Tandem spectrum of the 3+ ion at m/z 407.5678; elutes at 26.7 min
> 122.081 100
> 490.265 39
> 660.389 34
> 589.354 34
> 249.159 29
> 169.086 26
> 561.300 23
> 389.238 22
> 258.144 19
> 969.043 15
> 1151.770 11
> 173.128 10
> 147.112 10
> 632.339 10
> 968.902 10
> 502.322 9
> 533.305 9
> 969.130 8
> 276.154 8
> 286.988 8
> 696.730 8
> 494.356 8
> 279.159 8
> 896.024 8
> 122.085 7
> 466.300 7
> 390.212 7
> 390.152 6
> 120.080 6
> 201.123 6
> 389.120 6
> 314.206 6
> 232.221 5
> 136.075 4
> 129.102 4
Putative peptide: KVDFAASLLEK 0.99
Modified residues: none
Calculated mass: 1219.6812 Da
Precursor error: +0.3 ppm
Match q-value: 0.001
Assignments: 490.27: b4 | 660.39: y6 | 589.35: y5 | 561.30: b5 | 389.24: y3 | 258.14: y2-H2O | 173.13: internal SL-CO | 147.11: y1 | 632.34: b6 | 502.32: y4 | 533.31: a5 | 276.15: y2 | 120.08: F immonium | 201.12: internal SL | 314.21: internal SLL | 129.10: y1-H2O

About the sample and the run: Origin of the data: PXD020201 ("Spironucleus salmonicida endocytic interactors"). organism=Spironucleus salmonicida. Experimental condition: extract: native anti-HA co-immunoprecipitation eluate. The proteins had been digested by trypsin. Instrument = Orbitrap Fusion Lumos.